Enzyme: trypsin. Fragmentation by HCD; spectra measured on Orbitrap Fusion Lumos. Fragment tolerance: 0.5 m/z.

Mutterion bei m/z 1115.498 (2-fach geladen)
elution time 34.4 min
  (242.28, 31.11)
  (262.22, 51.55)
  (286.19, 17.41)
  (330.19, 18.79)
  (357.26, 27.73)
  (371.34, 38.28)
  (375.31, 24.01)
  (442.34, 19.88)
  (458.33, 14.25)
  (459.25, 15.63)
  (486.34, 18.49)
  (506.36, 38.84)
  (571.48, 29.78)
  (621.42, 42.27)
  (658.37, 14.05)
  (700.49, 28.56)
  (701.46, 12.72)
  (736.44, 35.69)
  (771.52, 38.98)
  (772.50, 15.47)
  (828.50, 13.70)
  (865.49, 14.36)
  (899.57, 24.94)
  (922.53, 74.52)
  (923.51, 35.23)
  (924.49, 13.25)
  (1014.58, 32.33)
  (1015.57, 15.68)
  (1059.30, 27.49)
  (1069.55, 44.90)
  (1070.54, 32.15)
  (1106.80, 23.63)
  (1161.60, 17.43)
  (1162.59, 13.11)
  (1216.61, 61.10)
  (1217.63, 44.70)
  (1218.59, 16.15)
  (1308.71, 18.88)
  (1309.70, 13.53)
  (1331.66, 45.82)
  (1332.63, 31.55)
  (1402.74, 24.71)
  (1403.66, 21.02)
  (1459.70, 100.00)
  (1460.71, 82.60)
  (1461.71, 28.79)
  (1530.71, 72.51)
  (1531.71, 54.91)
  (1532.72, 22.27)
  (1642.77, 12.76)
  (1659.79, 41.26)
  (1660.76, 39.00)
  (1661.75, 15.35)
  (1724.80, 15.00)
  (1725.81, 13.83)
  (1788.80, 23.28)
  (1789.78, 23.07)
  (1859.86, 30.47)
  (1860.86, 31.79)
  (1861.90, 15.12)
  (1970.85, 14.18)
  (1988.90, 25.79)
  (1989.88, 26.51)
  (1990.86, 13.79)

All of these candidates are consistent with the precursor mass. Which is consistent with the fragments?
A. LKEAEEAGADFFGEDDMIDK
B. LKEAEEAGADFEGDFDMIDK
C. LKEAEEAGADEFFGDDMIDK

Select A (LKEAEEAGADFFGEDDMIDK).

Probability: 99%
Ion assignments:
262.22  y2
375.31  y3
506.36  y4
621.42  y5
736.44  y6
865.49  y7
922.53  y8
1069.55  y9
1216.61  y10
1331.66  y11
1402.74  y12
1459.70  y13
1530.71  y14
1659.79  y15
1788.80  y16
1859.86  y17
1988.90  y18
1059.30  y19(2+)
242.28  b2
371.34  b3
442.34  b4
571.48  b5
700.49  b6
771.52  b7
828.50  b8
899.57  b9
1014.58  b10
1161.60  b11
1308.71  b12
1724.80  b16
357.26  y3-H2O
1642.77  y15-NH3
1970.85  y18-H2O
1106.80  precursor-H2O(2+)
701.46  b6+i
772.50  b7+i
923.51  y8+i
1015.57  b10+i
1070.54  y9+i
1162.59  b11+i
1217.63  y10+i
1309.70  b12+i
1332.63  y11+i
1403.66  y12+i
1460.71  y13+i
1531.71  y14+i
1660.76  y15+i
1725.81  b16+i
1789.78  y16+i
1860.86  y17+i
1989.88  y18+i